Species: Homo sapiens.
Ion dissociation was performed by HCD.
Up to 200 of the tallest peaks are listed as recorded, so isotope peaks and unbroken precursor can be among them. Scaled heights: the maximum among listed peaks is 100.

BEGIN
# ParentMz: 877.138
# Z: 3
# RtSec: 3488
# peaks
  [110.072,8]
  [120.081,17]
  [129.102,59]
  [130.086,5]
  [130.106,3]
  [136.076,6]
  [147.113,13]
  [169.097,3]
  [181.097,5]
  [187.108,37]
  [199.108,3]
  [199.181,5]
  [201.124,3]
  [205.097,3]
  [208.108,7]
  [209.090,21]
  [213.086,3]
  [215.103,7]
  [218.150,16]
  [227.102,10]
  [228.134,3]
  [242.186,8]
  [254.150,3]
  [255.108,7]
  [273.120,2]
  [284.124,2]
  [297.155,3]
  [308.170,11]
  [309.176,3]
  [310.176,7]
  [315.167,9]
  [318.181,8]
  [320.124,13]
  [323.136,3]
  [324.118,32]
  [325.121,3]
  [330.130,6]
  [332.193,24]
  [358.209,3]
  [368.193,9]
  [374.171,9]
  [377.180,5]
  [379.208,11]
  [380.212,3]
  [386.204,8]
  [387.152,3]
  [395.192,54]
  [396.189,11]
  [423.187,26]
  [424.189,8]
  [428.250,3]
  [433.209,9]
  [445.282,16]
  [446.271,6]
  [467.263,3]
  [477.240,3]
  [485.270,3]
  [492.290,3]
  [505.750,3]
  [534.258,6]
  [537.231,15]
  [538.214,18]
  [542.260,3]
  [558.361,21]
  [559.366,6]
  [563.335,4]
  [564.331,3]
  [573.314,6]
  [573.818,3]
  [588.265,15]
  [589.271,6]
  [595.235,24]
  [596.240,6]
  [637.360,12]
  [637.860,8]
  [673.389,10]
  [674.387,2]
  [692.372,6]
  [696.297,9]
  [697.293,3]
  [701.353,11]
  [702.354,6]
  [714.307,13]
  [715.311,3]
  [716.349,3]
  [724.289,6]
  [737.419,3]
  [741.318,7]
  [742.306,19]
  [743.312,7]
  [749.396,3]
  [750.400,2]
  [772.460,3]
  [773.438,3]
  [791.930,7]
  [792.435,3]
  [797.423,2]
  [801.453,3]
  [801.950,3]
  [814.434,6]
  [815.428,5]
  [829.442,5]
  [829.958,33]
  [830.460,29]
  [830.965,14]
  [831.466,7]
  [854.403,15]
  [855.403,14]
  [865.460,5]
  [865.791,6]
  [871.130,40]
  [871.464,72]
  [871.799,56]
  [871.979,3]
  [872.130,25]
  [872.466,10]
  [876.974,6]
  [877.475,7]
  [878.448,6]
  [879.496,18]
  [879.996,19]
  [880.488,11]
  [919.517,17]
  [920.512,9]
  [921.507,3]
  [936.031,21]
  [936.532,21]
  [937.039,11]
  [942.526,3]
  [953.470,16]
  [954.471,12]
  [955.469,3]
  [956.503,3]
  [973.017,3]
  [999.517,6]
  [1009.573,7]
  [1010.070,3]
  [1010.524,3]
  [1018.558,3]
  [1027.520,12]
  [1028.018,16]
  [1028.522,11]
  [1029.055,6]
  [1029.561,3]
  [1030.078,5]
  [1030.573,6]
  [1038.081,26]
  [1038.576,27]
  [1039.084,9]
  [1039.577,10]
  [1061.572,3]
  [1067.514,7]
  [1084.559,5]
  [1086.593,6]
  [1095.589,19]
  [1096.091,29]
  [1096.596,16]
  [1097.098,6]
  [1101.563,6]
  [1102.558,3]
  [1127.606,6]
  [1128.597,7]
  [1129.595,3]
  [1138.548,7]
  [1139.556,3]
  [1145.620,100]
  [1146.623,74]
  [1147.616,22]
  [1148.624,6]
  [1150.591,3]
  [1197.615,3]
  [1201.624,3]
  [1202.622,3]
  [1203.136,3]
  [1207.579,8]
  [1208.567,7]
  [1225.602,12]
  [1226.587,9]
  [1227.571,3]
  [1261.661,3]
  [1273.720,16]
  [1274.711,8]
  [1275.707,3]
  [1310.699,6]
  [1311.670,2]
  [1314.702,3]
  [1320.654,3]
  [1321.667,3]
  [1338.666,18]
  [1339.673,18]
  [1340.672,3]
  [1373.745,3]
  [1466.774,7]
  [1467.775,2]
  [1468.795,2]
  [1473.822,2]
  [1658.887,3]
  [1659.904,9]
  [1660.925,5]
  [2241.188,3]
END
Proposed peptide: QPDVDGFLVGGASLKPEFVDIINAK (99%)
Formula: C120H189N29O37
Share of listed intensity explained: 76%
Protein match: Triosephosphate isomerase (TPI1, P60174)
Protein positions: 224-248
Organism: Homo sapiens
Precursor neutral mass: 2628.392 Da
Residues whose order the peaks leave open: Q1-P2, D3-V4, G11-A12, S13-L14, P16-E17
Peak identities:
| m/z | ion |
|---|---|
| 147.113 | y1 |
| 218.150 | y2 |
| 332.193 | y3 |
| 445.282 | y4 |
| 558.361 | y5 |
| 673.389 | y6 |
| 772.460 | y7 |
| 919.517 | y8 |
| 1145.620 | y10 |
| 573.314 | y10^2 |
| 1273.720 | y11 |
| 637.360 | y11^2 |
| 1473.822 | y13 |
| 737.419 | y13^2 |
| 801.453 | y15^2 |
| 1658.887 | y16 |
| 829.958 | y16^2 |
| 879.496 | y17^2 |
| 936.031 | y18^2 |
| 1009.573 | y19^2 |
| 1038.081 | y20^2 |
| 1095.589 | y21^2 |
| 1202.622 | y23^2 |
| 129.102 | y1-H2O |
| 130.086 | y1-NH3 |
| 201.124 | y2-NH3 |
| 315.167 | y3-NH3 |
| 428.250 | y4-NH3 |
| 1127.606 | y10-H2O |
| 1128.597 | y10-NH3 |
| 1086.593 | y21-H2O^2 |
| 208.108 | b2-H2O |
| 209.090 | b2-NH3 |
| 323.136 | b3-H2O |
| 324.118 | b3-NH3 |
| 423.187 | b4-NH3 |
| 537.231 | b5-H2O |
| 538.214 | b5-NH3 |
| 595.235 | b6-NH3 |
| 741.318 | b7-H2O |
| 742.306 | b7-NH3 |
| 854.403 | b8-H2O |
| 953.470 | b9-H2O |
| 1067.514 | b11-H2O |
| 1138.548 | b12-H2O |
| 1225.602 | b13-H2O |
| 1226.587 | b13-NH3 |
| 1338.666 | b14-H2O |
| 1339.673 | b14-NH3 |
| 1466.774 | b15-H2O |
| 1027.520 | b20-H2O^2 |
| 1084.559 | b21-NH3^2 |
| 1197.615 | b23-H2O^2 |
| 871.130 | p-H2O^3 |
| 871.464 | p-NH3^3 |
| 187.108 | internal DV-CO |
| 199.108 | internal PE-CO |
| 205.097 | internal GF |
| 213.086 | internal PD |
| 215.103 | internal DV |
| 227.102 | internal PE |
| 228.134 | internal IN |
| 242.186 | internal LK |
| 273.120 | internal GGAS |
| 318.181 | internal GFL |
| 320.124 | internal DGF |
| 330.130 | internal DVD |
| 374.171 | internal PEF |
| 387.152 | internal DVDG |
| 433.209 | internal DGFL |
| 588.265 | internal PEFVD |
| 701.353 | internal PEFVDI |
| 120.081 | F immonium |
| 130.106 | y1-H2O+i |
| 325.121 | b3-NH3+i |
| 424.189 | b4-NH3+i |
| 559.366 | y5+i |
| 573.818 | y10^2+i |
| 589.271 | internal PEFVD+i |
| 596.240 | b6-NH3+i |
| 637.860 | y11^2+i |
| 674.387 | y6+i |
| 702.354 | internal PEFVDI+i |
| 743.312 | b7-NH3+i |
| 801.950 | y15^2+i |
| 830.460 | y16^2+i |
| 830.965 | y16^2+2i |
| 831.466 | y16^2+3i |
| 855.403 | b8-H2O+i |
| 871.799 | p-NH3^3+i |
| 872.130 | p-NH3^3+2i |
| 872.466 | p-NH3^3+3i |
| 879.996 | y17^2+i |
| 936.532 | y18^2+i |
| 937.039 | y18^2+2i |
| 954.471 | b9-H2O+i |
| 955.469 | b9-H2O+2i |
| 1010.070 | y19^2+i |
| 1028.018 | b20-H2O^2+i |
| 1028.522 | b20-H2O^2+2i |
| 1038.576 | y20^2+i |
| 1039.084 | y20^2+2i |
| 1039.577 | y20^2+3i |
| 1096.091 | y21^2+i |
| 1096.596 | y21^2+2i |
| 1097.098 | y21^2+3i |
| 1129.595 | y10-NH3+i |
| 1139.556 | b12-H2O+i |
| 1146.623 | y10+i |
| 1340.672 | b14-NH3+i |
| 1467.775 | b15-H2O+i |